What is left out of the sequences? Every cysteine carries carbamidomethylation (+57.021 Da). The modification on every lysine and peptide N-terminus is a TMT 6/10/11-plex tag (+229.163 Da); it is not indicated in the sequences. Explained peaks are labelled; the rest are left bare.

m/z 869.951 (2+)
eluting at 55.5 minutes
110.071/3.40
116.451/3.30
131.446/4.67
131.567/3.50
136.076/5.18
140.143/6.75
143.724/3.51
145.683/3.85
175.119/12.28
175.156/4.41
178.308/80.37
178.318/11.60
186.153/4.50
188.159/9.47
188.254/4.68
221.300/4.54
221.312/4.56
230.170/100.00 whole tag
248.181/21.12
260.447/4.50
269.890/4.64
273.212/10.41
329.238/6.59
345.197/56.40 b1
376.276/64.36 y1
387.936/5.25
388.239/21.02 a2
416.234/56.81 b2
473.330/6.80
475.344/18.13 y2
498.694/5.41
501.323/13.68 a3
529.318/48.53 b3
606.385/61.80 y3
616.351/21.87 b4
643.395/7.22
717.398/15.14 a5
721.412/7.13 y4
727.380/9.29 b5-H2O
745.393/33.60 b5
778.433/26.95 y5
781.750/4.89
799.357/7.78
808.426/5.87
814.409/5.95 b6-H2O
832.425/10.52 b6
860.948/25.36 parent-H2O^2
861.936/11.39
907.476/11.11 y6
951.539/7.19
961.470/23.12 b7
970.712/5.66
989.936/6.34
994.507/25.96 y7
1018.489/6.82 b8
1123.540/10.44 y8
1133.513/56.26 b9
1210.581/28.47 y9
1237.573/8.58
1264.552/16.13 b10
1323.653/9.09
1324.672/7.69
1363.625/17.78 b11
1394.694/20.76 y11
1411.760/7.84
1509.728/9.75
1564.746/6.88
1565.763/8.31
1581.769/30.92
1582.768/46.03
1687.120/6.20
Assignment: N[Deamidated]ALSESEGDMVK - firm, 99%
Modifications: deamidation on N1
Formula: C67[13C]8H125N15[15N]2O27S
Calculated monoisotopic mass: 1737.8861 Da
Backbone bonds with an ion: 11 of 11
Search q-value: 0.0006
Order taken from the database: none

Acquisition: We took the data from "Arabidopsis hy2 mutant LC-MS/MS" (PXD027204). The sample was taken from Arabidopsis thaliana. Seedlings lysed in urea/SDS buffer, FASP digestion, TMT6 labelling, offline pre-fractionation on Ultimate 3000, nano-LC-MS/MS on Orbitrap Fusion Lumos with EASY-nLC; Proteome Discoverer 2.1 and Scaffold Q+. Proteins were digested with trypsin. Instrument used: Orbitrap Fusion Lumos. Fragmentation used: HCD.